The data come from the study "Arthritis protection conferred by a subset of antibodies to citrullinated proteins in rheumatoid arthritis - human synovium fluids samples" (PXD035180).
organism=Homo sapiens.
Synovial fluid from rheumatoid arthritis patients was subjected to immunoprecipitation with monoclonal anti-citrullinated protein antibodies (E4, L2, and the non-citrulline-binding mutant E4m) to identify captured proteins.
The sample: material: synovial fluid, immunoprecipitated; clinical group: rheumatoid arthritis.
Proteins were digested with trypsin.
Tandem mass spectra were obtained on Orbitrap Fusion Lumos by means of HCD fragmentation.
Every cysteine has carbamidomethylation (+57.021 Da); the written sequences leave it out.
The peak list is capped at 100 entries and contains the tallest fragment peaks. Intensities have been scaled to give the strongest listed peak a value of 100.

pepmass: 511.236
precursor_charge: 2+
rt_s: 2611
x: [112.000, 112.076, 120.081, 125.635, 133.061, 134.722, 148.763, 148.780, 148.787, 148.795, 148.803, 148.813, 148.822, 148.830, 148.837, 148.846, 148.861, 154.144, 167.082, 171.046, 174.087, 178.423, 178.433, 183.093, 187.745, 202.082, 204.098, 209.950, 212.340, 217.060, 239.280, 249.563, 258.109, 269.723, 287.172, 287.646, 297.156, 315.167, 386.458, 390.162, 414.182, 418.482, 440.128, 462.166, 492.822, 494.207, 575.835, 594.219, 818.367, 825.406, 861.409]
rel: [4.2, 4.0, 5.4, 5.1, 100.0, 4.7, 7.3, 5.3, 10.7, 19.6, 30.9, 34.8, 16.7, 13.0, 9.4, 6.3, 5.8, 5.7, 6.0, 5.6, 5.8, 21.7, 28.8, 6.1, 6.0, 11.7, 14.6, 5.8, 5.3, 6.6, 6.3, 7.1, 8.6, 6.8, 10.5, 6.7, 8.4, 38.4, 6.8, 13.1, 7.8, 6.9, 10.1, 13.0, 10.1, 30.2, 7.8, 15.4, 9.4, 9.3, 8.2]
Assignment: NSLLGM[Oxidation]EGAN, probability 99%
PTMs: oxidation on M6 | Calculated mass: 1020.4546 Da | Backbone bonds with an ion: 6 of 9 | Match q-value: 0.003 | Protein match: Complement C1q subcomponent subunit B (C1QB, P02746) | Protein positions: 230-239 | Taxon: Homo sapiens | Observed mass: 1020.457 Da | Order taken from the database: N1-S2, G5-M6, E7-G8
Fragment assignments:
y1	133.061
b3	315.167
y6	594.219
y2	204.098
y4	390.162
b2	202.082
a3	287.172
b8	818.367
b9-CH4SO	825.406
int(EGA)	258.109
b3-H2O	297.156
a2	174.087